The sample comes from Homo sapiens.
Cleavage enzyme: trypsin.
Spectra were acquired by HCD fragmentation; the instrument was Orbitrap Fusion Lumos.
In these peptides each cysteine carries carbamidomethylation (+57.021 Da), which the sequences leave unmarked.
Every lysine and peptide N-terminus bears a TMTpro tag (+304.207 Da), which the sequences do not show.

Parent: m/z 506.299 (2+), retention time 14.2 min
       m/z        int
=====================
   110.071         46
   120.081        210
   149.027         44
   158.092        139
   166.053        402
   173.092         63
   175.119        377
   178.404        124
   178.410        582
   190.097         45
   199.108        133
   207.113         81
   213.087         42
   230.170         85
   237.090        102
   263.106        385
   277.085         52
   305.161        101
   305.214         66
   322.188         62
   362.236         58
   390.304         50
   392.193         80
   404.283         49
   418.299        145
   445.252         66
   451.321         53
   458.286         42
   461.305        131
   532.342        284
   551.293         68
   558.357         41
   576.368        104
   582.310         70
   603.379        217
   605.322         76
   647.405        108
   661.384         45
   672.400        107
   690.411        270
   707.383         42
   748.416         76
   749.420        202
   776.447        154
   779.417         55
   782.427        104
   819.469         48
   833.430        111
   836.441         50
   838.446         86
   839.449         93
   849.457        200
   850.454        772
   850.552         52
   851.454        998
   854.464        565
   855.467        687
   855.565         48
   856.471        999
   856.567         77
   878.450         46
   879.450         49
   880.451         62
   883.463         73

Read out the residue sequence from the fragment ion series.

Precursor m/z 506.299 at 2+ works out to 1010.583 Da neutral mass.

Reading from the C-terminal end, the y series starts at water plus a proton (19.018):
y1 175.119: +156.101 = R
y2 322.188: +147.069 = F
y? 551.293: +229.105 = tentatively Q + T, order unknown
The gap from the last y ion to the whole peptide (MH+) is 460.30, which corresponds to tentatively R, or G + V, after taking off the terminal +304.21, order unknown

The b-ion series, read from the N-terminus, with a start of 1.007 (one proton):
b1 362.236: +361.229 = G with the terminal +304.21
b2 461.305: +99.069 = V
b3 532.342: +71.037 = A
b4 603.379: +71.037 = A
b5 690.411: +87.032 = S
Mass difference, last b ion to MH+ minus H2O: 303.17 = tentatively F + R, order unknown

This spectrum was matched to GVAASFR, which has a computed mass of 1010.583 Da.

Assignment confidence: very high, 99%
Annotated peaks:
* 120.081 = Imm-F
* 158.092 = y1-17
* 175.119 = y1
* 305.161 = y2-17
* 305.214 = cleaved tag
* 322.188 = y2
* 362.236 = b1
* 392.193 = y3-17
* 461.305 = b2
* 532.342 = b3
* 551.293 = y5
* 603.379 = b4
* 672.400 = b5-18
* 690.411 = b5
* 819.469 = b6-18